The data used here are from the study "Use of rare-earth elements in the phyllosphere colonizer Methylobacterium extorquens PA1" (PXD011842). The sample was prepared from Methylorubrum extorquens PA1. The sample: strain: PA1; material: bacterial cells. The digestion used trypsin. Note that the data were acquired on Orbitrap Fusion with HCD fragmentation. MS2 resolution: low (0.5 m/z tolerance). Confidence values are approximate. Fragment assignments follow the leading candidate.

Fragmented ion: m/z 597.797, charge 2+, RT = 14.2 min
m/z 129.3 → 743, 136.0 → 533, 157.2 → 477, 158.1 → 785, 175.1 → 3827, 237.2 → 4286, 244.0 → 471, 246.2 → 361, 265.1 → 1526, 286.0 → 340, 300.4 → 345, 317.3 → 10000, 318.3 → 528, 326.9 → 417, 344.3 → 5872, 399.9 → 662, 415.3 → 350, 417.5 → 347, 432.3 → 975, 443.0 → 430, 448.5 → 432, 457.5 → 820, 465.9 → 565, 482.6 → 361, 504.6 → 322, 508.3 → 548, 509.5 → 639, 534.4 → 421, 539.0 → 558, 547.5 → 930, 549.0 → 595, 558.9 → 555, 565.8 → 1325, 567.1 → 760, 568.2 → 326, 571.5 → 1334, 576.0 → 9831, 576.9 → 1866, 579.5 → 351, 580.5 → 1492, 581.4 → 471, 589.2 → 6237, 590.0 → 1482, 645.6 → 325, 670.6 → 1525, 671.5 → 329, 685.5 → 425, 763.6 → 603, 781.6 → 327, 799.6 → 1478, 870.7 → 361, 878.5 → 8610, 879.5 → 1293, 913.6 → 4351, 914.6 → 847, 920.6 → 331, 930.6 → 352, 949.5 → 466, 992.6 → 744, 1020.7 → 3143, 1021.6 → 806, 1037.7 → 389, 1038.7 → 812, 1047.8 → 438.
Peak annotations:
175.1 → y1
246.2 → y2
317.3 → y3
432.3 → y4
344.3 → y6^2
930.6 → y8
465.9 → y8^2
547.5 → y9^2
265.1 → b2
508.3 → b4
763.6 → b6
878.5 → b7
949.5 → b8
1020.7 → b9
157.2 → y1-H2O
158.1 → y1-NH3
415.3 → y4-NH3
571.5 → y5-NH3
799.6 → y7-NH3
237.2 → a2
992.6 → a9
589.2 → p-H2O^2
136.0 → imm Y
879.5 → b7 isotope
1021.6 → b9 isotope
Hits:
- TYNEVRDAAR [0.99]
Modifications: none; Elemental formula: C49H79N17O18; Monoisotopic mass: 1193.5789 Da; From protein: Succinate--CoA ligase [ADP-forming] subunit beta (mtkA, A0A1S1P402); Species: Methylorubrum extorquens; Order not fixed by the main ion series: N3-E4, V5-R6